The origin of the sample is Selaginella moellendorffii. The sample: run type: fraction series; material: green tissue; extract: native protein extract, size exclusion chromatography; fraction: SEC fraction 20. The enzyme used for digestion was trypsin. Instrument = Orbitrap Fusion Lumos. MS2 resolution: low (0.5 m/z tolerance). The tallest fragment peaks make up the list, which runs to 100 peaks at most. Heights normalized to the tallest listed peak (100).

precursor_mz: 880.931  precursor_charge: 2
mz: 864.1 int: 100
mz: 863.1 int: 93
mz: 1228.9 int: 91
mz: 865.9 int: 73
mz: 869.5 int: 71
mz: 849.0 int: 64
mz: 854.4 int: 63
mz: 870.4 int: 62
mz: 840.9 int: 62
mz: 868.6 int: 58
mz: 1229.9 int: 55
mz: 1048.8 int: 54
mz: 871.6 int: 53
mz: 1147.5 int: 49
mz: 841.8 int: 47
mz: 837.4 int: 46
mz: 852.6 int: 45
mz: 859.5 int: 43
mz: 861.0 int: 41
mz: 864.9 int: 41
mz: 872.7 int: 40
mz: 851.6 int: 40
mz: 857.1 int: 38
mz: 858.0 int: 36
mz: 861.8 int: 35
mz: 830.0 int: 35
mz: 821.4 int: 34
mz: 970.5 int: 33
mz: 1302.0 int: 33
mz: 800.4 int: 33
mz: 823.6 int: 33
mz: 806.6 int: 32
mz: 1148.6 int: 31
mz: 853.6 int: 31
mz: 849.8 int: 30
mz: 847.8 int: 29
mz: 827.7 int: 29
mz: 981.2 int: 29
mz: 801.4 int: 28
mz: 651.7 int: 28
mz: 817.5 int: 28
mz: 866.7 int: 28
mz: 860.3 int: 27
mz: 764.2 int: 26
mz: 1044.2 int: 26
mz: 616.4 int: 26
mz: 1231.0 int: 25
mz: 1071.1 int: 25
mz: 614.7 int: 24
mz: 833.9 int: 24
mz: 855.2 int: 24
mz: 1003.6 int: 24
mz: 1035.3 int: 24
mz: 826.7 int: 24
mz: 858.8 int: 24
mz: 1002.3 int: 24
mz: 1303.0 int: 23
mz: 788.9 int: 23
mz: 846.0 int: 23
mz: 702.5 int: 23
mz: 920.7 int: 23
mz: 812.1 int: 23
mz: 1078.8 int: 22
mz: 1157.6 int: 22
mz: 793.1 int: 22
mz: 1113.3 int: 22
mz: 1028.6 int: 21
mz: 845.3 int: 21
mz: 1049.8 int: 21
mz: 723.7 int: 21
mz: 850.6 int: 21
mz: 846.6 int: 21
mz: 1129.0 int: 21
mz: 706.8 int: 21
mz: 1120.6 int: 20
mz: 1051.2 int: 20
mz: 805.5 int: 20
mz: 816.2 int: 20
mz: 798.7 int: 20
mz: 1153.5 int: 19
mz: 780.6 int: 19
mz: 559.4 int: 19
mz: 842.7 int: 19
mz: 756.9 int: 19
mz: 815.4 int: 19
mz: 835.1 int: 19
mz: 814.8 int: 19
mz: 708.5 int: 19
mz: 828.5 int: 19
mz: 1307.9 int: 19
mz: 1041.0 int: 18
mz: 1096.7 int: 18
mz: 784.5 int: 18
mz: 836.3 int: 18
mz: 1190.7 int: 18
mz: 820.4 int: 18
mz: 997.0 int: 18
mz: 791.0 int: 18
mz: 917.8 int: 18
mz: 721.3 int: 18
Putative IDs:
* DAEQGLVQDM[Oxidation]VSSPLR | strong, 90%
Molecular formula: C72H121N21O28S
Monoisotopic mass: 1759.8411 Da
Cleavages seen: 5 of 15
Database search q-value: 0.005
Precursor neutral mass: 1759.847 Da
Annotation: 559.4 [y5], 614.7 [b6], 805.5 [y7], 823.6 [y15++ or b8-H2O], 920.7 [y8], 1048.8 [y9], 1049.8 [y9 iso1]